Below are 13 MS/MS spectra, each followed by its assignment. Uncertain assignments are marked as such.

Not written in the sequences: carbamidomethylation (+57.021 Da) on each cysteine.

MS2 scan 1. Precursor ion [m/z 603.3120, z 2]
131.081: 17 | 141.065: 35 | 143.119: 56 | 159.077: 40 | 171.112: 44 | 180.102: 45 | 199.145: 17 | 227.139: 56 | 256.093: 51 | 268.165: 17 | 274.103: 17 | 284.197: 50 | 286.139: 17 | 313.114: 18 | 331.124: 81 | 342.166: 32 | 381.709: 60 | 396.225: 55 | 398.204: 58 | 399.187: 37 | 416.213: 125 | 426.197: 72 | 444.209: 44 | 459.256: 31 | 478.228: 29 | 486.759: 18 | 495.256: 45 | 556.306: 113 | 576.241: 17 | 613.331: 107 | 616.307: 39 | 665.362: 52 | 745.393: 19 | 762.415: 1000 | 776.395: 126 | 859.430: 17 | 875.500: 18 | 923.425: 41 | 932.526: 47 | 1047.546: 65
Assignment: GTDGLPGIQGYK
Est. probability: 99%
Mods: none; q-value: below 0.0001
Marked peaks: 131.081 a2 | 141.065 b2-H2O | 143.119 internal GL-CO | 159.077 b2 | 171.112 internal GL | 256.093 b3-H2O | 268.165 internal GLP | 274.103 b3 | 286.139 internal DGL | 313.114 b4-H2O | 331.124 b4 | 381.709 y7 2+ | 396.225 internal PGIQ | 416.213 a5 | 426.197 b5-H2O | 444.209 b5 | 478.228 y4-NH3 | 495.256 y4 | 616.307 internal PGIQGY | 665.362 y6 | 745.393 y7-NH3 | 762.415 y7 | 875.500 y8 | 932.526 y9 | 1047.546 y10

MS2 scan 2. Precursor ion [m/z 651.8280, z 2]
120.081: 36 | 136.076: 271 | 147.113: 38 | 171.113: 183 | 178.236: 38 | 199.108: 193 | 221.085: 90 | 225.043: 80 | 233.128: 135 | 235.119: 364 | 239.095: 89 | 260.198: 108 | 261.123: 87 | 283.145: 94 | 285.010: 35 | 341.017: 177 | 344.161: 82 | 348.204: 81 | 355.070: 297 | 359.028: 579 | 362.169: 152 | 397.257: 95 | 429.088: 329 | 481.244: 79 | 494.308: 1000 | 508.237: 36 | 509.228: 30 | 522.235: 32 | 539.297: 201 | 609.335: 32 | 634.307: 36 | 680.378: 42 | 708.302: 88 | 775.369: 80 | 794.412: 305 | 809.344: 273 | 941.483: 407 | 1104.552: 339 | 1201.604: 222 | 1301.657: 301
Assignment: TPYFNADPHIK
Est. probability: 99%
Mods: none; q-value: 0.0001
Marked peaks: 120.081 immonium F | 136.076 immonium Y | 147.113 y1 | 171.113 a2 | 199.108 b2 | 233.128 internal PY-CO | 235.119 internal PH | 260.198 y2 | 261.123 internal PY | 344.161 b3-H2O | 348.204 internal PHI | 362.169 b3 | 397.257 y3 | 494.308 y4 | 522.235 b9 2+ | 609.335 y5 | 680.378 y6 | 708.302 internal PYFNAD | 794.412 y7 | 809.344 b7 | 941.483 y8 | 1104.552 y9 | 1201.604 y10

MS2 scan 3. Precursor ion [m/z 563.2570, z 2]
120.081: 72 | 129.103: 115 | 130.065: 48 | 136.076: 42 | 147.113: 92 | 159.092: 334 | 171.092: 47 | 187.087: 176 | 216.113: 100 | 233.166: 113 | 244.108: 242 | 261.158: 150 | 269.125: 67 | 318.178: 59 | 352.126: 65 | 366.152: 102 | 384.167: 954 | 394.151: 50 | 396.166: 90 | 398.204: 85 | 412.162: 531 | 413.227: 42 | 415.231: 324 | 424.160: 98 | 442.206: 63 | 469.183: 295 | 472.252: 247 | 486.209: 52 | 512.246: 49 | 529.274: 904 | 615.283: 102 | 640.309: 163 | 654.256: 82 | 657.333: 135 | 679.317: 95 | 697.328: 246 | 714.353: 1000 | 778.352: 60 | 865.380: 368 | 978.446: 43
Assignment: (pyro)-QGGWGQGGPGNK
Est. probability: 99%
Mods: cyclisation to pyroglutamate on the N-terminus; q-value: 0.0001
Marked peaks: 129.103 y1-H2O | 147.113 y1 | 159.092 immonium W | 216.113 internal GW-CO | 244.108 internal GW | 261.158 y2 | 269.125 internal PGN | 318.178 y3 | 384.167 a4 | 394.151 b4-H2O | 398.204 y4-NH3 | 412.162 b4 | 415.231 y4 | 442.206 y9-NH3 2+ | 469.183 b5 | 472.252 y5 | 512.246 y6-NH3 | 529.274 y6 | 640.309 y7-NH3 | 657.333 y7 | 697.328 y8-NH3 | 714.353 y8

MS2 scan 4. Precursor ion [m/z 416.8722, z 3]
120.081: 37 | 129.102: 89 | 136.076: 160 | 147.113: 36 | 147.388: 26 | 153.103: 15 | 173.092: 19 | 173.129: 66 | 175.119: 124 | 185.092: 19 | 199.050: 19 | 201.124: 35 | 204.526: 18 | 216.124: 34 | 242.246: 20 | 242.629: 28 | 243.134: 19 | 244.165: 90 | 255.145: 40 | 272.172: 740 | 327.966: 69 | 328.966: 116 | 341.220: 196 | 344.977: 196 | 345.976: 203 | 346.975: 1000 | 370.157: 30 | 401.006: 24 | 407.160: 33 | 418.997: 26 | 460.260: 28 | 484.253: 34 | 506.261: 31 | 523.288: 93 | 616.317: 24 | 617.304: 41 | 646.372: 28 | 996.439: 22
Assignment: KVYDQMPDPR
Est. probability: 90%
Mods: none; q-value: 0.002
Marked peaks: 136.076 immonium Y | 175.119 y1 | 242.629 y4 2+ | 255.145 y2-NH3 | 272.172 y2 | 484.253 y4 | 506.261 b4

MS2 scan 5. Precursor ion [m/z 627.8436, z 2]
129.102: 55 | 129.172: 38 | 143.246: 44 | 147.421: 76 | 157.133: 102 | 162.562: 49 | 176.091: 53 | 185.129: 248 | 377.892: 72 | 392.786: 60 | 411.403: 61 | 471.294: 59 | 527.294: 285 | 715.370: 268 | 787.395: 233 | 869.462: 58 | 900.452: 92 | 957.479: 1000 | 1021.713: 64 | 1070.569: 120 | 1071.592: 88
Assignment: ALLGGGASTPAPSR
Est. probability: 90%
Mods: none; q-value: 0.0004
Marked peaks: 157.133 a2 | 185.129 b2 | 527.294 y5 | 715.370 y7 | 900.452 y10 | 957.479 y11 | 1070.569 y12

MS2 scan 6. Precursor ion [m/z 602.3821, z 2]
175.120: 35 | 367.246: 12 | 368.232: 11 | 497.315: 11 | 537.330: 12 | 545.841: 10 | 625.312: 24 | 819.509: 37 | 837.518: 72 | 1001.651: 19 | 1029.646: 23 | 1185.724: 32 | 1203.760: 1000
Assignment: IPRPEILPIR
Est. probability: 99%
Mods: none; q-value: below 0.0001
Marked peaks: 175.120 y1 | 367.246 b3 | 368.232 y3-NH3 | 497.315 y8 2+ | 537.330 y9-NH3 2+ | 545.841 y9 2+ | 819.509 b7 | 837.518 y7 | 1001.651 a9 | 1029.646 b9 | 1203.760 p

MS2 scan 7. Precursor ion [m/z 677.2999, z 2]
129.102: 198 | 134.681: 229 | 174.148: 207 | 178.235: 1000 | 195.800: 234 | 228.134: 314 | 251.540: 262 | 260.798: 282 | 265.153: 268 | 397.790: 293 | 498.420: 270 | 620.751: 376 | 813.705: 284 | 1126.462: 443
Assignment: INSGMHM(ox)EYQK
Est. probability: 30%
Also possible: INSGM(ox)HMEYQK (30%)
The peaks do not settle the modification site.
Marked peaks for the first candidate: 129.102 y1-H2O | 228.134 b2 | 620.751 y10 2+ | 1126.462 y9

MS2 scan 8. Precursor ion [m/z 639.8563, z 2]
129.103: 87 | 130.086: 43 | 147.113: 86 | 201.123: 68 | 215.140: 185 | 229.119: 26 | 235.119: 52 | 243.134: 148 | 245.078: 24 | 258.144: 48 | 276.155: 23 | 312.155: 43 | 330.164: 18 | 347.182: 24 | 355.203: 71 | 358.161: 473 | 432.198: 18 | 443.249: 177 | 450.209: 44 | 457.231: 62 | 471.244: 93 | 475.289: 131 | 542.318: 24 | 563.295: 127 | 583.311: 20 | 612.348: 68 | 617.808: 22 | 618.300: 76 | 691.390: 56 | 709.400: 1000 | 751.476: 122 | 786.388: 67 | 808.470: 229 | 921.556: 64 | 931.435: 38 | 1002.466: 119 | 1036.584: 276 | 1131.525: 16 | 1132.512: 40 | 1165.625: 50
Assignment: LEDIVPHSQIK
Est. probability: 99%
Mods: none; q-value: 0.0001
Marked peaks: 129.103 y1-H2O | 130.086 y1-NH3 | 147.113 y1 | 201.123 internal DI-CO | 215.140 a2 | 229.119 internal DI | 235.119 internal PH | 243.134 b2 | 245.078 internal ED | 330.164 a3 | 355.203 y6 2+ | 358.161 b3 | 443.249 a4 | 450.209 internal PHSQ | 457.231 internal EDIV | 471.244 b4 | 475.289 y4 | 563.295 internal PHSQI | 583.311 y10 2+ | 612.348 y5 | 691.390 y6-H2O | 709.400 y6 | 808.470 y7 | 921.556 y8 | 1036.584 y9 | 1165.625 y10

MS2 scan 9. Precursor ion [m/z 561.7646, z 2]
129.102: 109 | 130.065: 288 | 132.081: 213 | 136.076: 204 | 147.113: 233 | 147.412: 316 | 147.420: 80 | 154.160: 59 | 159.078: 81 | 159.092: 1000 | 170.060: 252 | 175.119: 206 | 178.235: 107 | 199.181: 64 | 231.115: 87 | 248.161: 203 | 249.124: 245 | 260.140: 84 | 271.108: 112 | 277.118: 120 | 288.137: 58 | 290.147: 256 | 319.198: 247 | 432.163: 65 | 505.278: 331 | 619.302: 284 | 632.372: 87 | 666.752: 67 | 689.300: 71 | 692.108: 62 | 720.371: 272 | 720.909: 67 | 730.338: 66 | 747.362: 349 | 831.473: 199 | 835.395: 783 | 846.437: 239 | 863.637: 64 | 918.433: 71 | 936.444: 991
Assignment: WTDSQWATK
Est. probability: 99%
Mods: none; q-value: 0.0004
Marked peaks: 129.102 y1-H2O | 147.113 y1 | 159.092 immonium W | 248.161 y2 | 260.140 a2 | 288.137 b2 | 319.198 y3 | 505.278 y4 | 720.371 y6 | 835.395 y7 | 918.433 y8-H2O | 936.444 y8

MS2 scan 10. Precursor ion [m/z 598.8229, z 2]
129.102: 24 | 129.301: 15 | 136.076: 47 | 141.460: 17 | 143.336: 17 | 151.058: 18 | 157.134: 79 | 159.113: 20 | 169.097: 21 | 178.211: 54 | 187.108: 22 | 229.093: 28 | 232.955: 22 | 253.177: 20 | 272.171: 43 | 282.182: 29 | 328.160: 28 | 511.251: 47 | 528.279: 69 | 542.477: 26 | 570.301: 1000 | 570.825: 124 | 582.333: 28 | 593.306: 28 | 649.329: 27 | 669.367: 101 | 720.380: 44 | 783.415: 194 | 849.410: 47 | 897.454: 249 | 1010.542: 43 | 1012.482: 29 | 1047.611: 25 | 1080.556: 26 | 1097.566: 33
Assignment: VSLNNVPSNPR
Est. probability: 99%
Mods: none; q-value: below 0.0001
Marked peaks: 159.113 a2 | 169.097 b2-H2O | 187.108 b2 | 229.093 internal NN | 272.171 y2 | 282.182 b3-H2O | 328.160 internal NNV | 511.251 b5-NH3 | 528.279 b5 | 570.301 y5 | 669.367 y6 | 783.415 y7 | 897.454 y8 | 1010.542 y9 | 1080.556 y10-NH3 | 1097.566 y10

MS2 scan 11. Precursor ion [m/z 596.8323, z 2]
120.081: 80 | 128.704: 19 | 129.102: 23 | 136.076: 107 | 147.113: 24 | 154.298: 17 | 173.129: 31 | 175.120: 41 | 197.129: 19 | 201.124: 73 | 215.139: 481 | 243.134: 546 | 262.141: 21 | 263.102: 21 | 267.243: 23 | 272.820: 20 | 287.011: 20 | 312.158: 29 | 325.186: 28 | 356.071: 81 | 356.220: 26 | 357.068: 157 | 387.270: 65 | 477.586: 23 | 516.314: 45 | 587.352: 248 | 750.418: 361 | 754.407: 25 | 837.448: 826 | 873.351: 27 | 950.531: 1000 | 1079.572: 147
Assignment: LELSYAEVLR
Est. probability: 99%
Mods: none; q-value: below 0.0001
Marked peaks: 136.076 immonium Y | 173.129 internal LS-CO | 175.120 y1 | 201.124 internal LS | 215.139 a2 | 243.134 b2 | 356.220 b3 | 387.270 y3 | 516.314 y4 | 587.352 y5 | 750.418 y6 | 837.448 y7 | 950.531 y8 | 1079.572 y9

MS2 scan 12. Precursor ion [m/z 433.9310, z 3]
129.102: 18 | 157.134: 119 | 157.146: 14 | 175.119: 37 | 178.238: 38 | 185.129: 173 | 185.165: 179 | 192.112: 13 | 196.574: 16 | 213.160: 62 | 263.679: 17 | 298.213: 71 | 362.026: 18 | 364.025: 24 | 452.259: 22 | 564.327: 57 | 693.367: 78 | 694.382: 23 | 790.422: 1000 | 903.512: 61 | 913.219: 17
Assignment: VLALLPEFNKR
Est. probability: 99%
Mods: none; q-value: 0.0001
Marked peaks: 157.134 internal LA-CO | 175.119 y1 | 185.129 internal LA | 185.165 a2 | 213.160 b2 | 298.213 internal LAL | 452.259 y7 2+ | 564.327 y4 | 693.367 y5 | 790.422 y6 | 903.512 y7

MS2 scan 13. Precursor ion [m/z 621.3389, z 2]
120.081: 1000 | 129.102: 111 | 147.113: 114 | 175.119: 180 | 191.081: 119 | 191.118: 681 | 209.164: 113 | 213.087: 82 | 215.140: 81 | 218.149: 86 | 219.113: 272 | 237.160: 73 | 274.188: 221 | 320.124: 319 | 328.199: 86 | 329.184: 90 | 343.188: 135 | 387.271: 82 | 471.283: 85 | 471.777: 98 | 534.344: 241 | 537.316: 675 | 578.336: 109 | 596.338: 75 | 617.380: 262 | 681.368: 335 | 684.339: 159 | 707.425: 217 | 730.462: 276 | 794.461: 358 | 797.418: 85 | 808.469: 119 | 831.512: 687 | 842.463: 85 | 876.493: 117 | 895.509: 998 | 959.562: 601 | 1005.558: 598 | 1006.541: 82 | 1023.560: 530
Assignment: AFQTLM(ox)FLVR
Est. probability: 99%
Mods: oxidation on M6; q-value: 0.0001
Marked peaks: 120.081 immonium F | 175.119 y1 | 191.118 a2 | 215.140 internal TL | 219.113 b2 | 274.188 y2 | 387.271 y3 | 534.344 y4 | 617.380 y5-CH4SO | 681.368 y5 | 730.462 y6-CH4SO | 794.461 y6 | 831.512 y7-CH4SO | 895.509 y7 | 959.562 y8-CH4SO | 1005.558 y8-H2O | 1006.541 y8-NH3 | 1023.560 y8

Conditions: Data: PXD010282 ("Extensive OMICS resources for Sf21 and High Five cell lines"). Species listed for the study: Spodoptera frugiperda and Trichoplusia ni. Digestion protease: trypsin. Multiply charged fragments may be listed at their singly charged m/z, since the data were charge-deconvoluted.